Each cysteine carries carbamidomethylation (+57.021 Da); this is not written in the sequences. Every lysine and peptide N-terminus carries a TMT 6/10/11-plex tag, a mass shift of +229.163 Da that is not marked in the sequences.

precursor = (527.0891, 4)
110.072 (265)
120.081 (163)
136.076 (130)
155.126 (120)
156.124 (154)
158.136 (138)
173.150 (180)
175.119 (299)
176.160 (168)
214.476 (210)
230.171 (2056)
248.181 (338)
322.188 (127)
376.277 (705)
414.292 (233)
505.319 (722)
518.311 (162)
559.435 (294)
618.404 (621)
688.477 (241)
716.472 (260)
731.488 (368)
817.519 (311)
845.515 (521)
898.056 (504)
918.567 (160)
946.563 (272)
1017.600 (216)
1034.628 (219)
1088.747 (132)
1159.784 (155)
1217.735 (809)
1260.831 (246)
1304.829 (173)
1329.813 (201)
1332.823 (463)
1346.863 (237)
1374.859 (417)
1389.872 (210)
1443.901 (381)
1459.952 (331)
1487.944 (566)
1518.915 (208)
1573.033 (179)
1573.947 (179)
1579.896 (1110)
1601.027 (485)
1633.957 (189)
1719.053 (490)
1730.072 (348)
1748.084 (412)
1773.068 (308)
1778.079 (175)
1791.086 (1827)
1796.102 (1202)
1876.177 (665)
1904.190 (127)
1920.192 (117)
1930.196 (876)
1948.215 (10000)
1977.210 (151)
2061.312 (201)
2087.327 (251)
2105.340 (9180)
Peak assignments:
m/z 376.277: y1
m/z 505.319: y2
m/z 618.404: y3
m/z 731.488: y4
m/z 1088.747: y5
m/z 1159.784: y6
m/z 1260.831: y7
m/z 1389.872: y8
m/z 1518.915: y9
m/z 716.472: b2
m/z 845.515: b3
m/z 946.563: b4
m/z 1017.600: b5
m/z 1374.859: b6
m/z 1487.944: b7
m/z 1601.027: b8
m/z 1730.072: b9
m/z 559.435: a1
m/z 688.477: a2
m/z 817.519: a3
m/z 918.567: a4
m/z 1346.863: a6
m/z 1459.952: a7
m/z 1573.033: a8
m/z 2105.340: precursor
m/z 230.171: cleaved tag
Possible sequences:
  KEETAKLIEK | 99%
Chemical formula: C84[13C]16H173N17[15N]4O26
Calculated mass: 2104.3279 Da
Mass error: -0.3 ppm
Explained intensity: 45%
Protein match: Elongation factor 2 (EEF2, P13639)
Position in protein: 309-318

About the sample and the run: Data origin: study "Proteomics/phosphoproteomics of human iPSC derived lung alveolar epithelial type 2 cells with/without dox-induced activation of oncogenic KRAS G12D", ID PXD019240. The sample derives from Homo sapiens. Proteins were digested with trypsin. Acquired on Q Exactive HF-X. These are deconvoluted peaks, so an ion of higher charge, the precursor included, can appear at its 1+ m/z.